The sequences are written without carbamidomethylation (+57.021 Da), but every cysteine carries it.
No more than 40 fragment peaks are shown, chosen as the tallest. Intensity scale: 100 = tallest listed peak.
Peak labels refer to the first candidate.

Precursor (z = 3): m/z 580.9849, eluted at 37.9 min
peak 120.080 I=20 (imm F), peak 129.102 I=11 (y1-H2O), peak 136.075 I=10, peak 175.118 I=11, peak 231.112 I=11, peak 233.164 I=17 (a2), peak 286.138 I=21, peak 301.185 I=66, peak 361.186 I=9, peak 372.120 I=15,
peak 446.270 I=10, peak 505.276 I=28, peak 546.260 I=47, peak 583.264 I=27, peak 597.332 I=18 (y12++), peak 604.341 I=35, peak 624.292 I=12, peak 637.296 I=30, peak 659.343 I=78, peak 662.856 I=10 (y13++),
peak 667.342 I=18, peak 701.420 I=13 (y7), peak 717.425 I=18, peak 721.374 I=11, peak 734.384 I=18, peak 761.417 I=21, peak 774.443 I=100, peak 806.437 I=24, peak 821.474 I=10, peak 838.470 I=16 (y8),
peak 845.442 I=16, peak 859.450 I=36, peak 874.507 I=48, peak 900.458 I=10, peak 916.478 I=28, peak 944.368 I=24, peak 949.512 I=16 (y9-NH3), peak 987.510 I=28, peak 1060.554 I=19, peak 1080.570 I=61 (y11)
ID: IFGVMLGGQHGALLAEK, 90%
Modifications: none
Matched intensity: 18%
Cleavages seen: 5 of 16
Neutral mass: 1739.933 Da

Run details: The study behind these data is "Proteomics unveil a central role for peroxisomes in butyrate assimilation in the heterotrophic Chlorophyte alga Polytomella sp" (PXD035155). Sample organism: Polytomella sp. SAG 198.80. Experimental condition: strain: SAG 198.80; material: cells; medium: HAP medium with acetate (1 gC/L); time: exponential growth phase. Proteolysis: trypsin. Measured on Q Exactive HF.